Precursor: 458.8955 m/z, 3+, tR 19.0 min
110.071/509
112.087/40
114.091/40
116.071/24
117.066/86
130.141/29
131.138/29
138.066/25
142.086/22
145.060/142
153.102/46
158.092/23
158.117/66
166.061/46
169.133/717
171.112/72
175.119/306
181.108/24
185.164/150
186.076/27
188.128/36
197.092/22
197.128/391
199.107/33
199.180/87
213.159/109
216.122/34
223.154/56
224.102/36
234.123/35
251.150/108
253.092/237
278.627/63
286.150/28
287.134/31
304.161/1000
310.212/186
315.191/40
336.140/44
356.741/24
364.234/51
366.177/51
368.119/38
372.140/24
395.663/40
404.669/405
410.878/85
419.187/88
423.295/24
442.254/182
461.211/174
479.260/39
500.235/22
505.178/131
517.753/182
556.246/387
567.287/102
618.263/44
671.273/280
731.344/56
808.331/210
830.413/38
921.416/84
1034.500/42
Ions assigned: y1 +R at 175.119 | y2 +E at 304.161 | y3 +D at 419.187 | y4 +H at 556.246 | y4^2+ at 278.627 | y5 +D at 671.273 | y5^2+ at 336.140 | y6 +H at 808.331 | y6^2+ at 404.669 | y7 +L at 921.416 | y7^2+ at 461.211 | y8 +L at 1034.500 | y8^2+ at 517.753 | y9^2+ +V at 567.287 | y10^3+ +P at 410.878 | b1 +[Carbamyl]-T at 145.060 | y1-NH3 at 158.092 | y2-H2O at 286.150 | y2-NH3 at 287.134 | y6-H2O^2+ at 395.663 | b2-H2O at 224.102 | a1 at 117.066 | int. PV-CO at 169.133 | int. VL-CO at 185.164 | int. PV at 197.128 | int. VL at 213.159 | int. LH-CO at 223.154 | int. LH at 251.150 | int. HD at 253.092 | int. PVL at 310.212 | int. LLH at 364.234 | int. LHD at 366.177 | int. DHD at 368.119 | int. PVLL at 423.295 | int. LLHD at 479.260 | int. HDHD at 505.178 | immonium H at 110.071 | immonium R-NH3 at 112.087
Hits:
* [Carbamyl]-TPVLLHDHDER 99%
Modified residues: carbamylation on the N-terminus
Elemental formula: C58H91N19O20
Error: -3.0 ppm
Explained intensity: 86%
Protein match: Aminoacylase-1 (ACY1, Q03154)
Location: 368-378
Taxon: Homo sapiens
Measured neutral mass: 1373.665 Da

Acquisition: Species: Homo sapiens. FASP tryptic digestion, TMT-10plex labelling, pooled and separated by HiRIEF isoelectric focusing (IPG strips), fractions run on nano C18 LC with Q Exactive, HCD MS/MS top 5. Sample conditions: strain: U1810; material: lung cancer cell line cells; time: 32 h after transfection; method: TMT-10plex, HiRIEF, Q Exactive. Peptides were generated by digestion with trypsin. These are HCD spectra.